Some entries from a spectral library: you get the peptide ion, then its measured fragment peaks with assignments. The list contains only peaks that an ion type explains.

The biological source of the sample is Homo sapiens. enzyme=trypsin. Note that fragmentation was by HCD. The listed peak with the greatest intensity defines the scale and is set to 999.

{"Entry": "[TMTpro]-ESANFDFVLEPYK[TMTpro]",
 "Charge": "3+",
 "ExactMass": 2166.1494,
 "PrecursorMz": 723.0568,
 "mz_array": [120.080,136.075,185.165,213.160,215.139,219.149,235.107,243.133,247.144,262.118,263.102,305.215,356.222,377.145,434.258,451.321,503.279,521.289,564.332,574.316,592.326,614.384,678.374,706.369,711.436,822.468,825.443,840.479,853.437,950.454,951.440,953.562,968.464,1087.538,1115.532,1186.604,1214.600],
 "intensity_array": [999,111,39,22,21,29,32,38,16,31,117,61,89,42,106,329,30,103,18,29,191,230,19,439,618,74,21,65,69,16,31,43,770,54,229,14,63],
 "ion": ["imm. F","imm. Y","VL-CO internal","VL internal","LE-CO internal","FV-CO internal","FD-CO internal","LE internal","FV internal","NF internal","FD internal","intact tag","y3 2+","NFD internal","b1","y1","b2-H2O","b2","a3","b3-H2O","b3","y2","a4","b4","y3","y4-H2O","a5","y4","b5","b6-H2O","b6-NH3","y5","b6","a7","b7","a8","b8"]}
Certainty: 0.99

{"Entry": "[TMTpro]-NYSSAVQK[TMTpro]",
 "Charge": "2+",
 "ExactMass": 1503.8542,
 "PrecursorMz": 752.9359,
 "mz_array": [136.076,305.217,419.258,451.322,554.326,562.354,579.376,582.320,669.349,678.448,743.932,749.478,756.386,799.425,827.421,836.518,898.494,923.555,926.489,1054.549,1086.610],
 "intensity_array": [329,674,800,999,240,291,644,352,261,390,134,220,462,224,746,230,124,265,624,349,148],
 "ion": ["imm. Y","intact tag","b1","y1","a2","y2-NH3","y2","b2","b3","y3","parent-H2O 2+","y4","b4","a5","b5","y5","a6","y6","b6","b7","y7"]}
Certainty: 0.99

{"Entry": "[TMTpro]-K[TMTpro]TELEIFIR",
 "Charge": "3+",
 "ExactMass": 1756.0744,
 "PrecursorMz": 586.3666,
 "mz_array": [120.081,158.092,175.119,271.176,288.203,305.215,418.246,435.271,484.309,540.851,548.354,605.372,661.913,677.397,735.446,790.477,919.523,1020.572],
 "intensity_array": [578,117,999,121,84,91,77,94,195,185,491,991,456,118,148,394,101,323],
 "ion": ["imm. F","y1-NH3","y1","y2-NH3","y2","intact tag","y3-NH3","y3","b3 2+","b4 2+","y4","b5 2+","b6 2+","y5","b7 2+","y6","y7","y8"]}
Certainty: 0.99

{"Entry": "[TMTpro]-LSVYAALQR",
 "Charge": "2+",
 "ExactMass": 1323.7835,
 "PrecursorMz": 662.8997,
 "mz_array": [112.087,136.076,158.092,175.119,286.151,303.177,305.215,306.145,390.305,399.235,416.262,418.299,421.207,470.271,487.294,505.331,558.335,576.405,586.389,604.400,721.397,739.467,767.463,820.466,838.500,907.497,909.536,1022.623],
 "intensity_array": [98,306,138,999,308,136,198,95,223,121,145,326,74,74,122,225,172,103,55,479,211,59,433,166,543,563,573,137],
 "ion": ["imm. R-NH3","imm. Y","y1-NH3","y1","y2-NH3","y2","intact tag","YAA internal","a1","y3-NH3","y3","b1","SVYA internal","y4-NH3","y4","b2","y5","a3","b3-H2O","b3","y6","a4","b4","y7","b5","y8","b6","b7"]}
Certainty: 0.99

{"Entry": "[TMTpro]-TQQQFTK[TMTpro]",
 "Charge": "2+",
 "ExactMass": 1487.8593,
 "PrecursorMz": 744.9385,
 "mz_array": [257.124,305.215,378.269,406.263,451.321,506.327,516.308,534.321,552.369,634.384,662.380,699.436,736.426,762.444,773.415,790.438,809.485,810.467,827.495,909.515,937.506,955.554,1020.543,1038.554,1065.599,1066.594,1083.610],
 "intensity_array": [125,503,172,739,751,158,134,530,741,229,787,723,184,273,55,999,82,206,451,246,626,274,67,359,58,114,240],
 "ion": ["QQ internal","intact tag","a1","b1","y1","a2","b2-H2O","b2","y2","a3","b3","y3","parent-NH3 2+","a4","b4-NH3","b4","y4-H2O","y4-NH3","y4","a5","b5","y5","b6-H2O","b6","y6-H2O","y6-NH3","y6"]}
Certainty: 0.99

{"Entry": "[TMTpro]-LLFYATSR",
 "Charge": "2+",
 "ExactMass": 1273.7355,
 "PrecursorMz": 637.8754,
 "mz_array": [112.087,120.081,136.076,158.092,175.119,245.125,262.150,305.216,346.172,363.199,382.175,390.305,417.210,418.300,424.222,434.234,531.384,597.298,628.869,650.457,678.452,744.365,813.519,841.515,857.449,912.552],
 "intensity_array": [192,294,566,263,999,239,150,207,203,81,72,211,80,541,119,187,543,154,120,116,848,254,85,349,384,223],
 "ion": ["imm. R-NH3","imm. F","imm. Y","y1-NH3","y1","y2-NH3","y2","intact tag","y3-NH3","y3","FYA internal","a1","y4-NH3","b1","LFY internal","y4","b2","y5","parent-H2O 2+","a3","b3","y6","a4","b4","y7","b5"]}
Certainty: 0.99